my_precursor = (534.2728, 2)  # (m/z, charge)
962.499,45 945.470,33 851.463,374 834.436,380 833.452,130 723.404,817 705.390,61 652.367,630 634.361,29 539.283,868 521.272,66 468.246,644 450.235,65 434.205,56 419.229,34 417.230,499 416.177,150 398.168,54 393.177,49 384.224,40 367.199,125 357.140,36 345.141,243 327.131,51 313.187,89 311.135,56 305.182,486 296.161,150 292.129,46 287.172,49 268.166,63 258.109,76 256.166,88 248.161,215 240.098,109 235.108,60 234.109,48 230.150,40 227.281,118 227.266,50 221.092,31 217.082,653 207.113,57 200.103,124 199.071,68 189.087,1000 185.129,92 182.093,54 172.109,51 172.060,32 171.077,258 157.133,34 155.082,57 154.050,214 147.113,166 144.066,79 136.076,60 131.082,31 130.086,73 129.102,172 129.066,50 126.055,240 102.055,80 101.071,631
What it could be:
#1 SEQAIAYGTK	secure, 99%
Monoisotopic mass: 1066.5295 Da | Intensity explained: 85% | Observed mass: 1066.531 Da | Stretches of unproven order: S1-E2
Annotation:
a2 189.087
y5 539.283
y7 723.404
b2 217.082
y4 468.246
imm. Q 101.071
y6 652.367
y8-H2O++ 417.230
y3 305.182
y8-NH3 834.436
y8 851.463
b3 345.141
y2 248.161
y1-H2O 129.102
y1 147.113
b4 416.177
y8-H2O 833.452
internal QA 200.103
internal EQ-H2O 240.098
internal AI 185.129
internal QAI 313.187
internal AIA 256.166
imm. E 102.055
internal EQ 258.109
y1-NH3 130.086
b2-H2O 199.071
y5-H2O 521.272
y4-H2O 450.235
y7-H2O 705.390
imm. Y 136.076
internal AY 235.108
internal AY-CO 207.113
b4-H2O 398.168
internal QA-CO 172.109
b3-H2O 327.131
internal AYGT 393.177
y3-H2O 287.172
internal AYG 292.129
y9-H2O 962.499
y2-H2O 230.150
internal QAIA 384.224
internal AIAY 419.229
internal AI-CO 157.133
internal YG 221.092
y6-H2O 634.361

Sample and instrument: Digestion was done with trypsin. Fragment ions were generated by HCD.